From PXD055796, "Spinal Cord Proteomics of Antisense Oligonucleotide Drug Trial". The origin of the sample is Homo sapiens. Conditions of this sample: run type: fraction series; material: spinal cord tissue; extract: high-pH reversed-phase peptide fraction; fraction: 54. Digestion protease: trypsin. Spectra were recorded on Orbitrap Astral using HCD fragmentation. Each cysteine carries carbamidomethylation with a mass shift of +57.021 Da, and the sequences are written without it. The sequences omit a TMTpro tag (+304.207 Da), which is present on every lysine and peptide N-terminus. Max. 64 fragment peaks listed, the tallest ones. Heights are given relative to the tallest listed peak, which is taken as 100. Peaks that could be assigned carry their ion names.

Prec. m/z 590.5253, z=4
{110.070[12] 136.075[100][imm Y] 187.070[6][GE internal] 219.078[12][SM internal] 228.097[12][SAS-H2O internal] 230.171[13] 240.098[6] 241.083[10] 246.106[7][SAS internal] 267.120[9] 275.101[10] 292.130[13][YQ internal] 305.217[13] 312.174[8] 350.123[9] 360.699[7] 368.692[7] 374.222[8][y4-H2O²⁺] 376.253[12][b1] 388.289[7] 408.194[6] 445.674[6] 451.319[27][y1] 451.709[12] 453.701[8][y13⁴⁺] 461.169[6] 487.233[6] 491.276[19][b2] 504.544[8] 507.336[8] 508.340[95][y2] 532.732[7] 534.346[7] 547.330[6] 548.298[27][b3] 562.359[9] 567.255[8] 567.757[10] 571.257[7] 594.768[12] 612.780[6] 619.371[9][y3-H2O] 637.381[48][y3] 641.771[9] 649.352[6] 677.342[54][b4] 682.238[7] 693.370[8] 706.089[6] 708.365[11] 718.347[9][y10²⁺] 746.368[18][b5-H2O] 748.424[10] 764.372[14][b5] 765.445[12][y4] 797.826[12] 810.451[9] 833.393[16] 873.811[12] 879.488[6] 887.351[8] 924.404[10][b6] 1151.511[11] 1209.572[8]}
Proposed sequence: ADGESCSASMMYQEGK
Estimated probability: 99%
Formula: C84[13C]14H157N21[15N]4O35S3
Monoisotopic mass: 2358.0787 Da
Mass error: -2.8 ppm
Matched intensity: 58%
Backbone bonds with an ion: 10 of 15
Protein match: Antithrombin-III (SERPINC1, P01008)
Residues: 274-289
Precursor neutral mass: 2358.072 Da
Stretches of unproven order: S7-Y12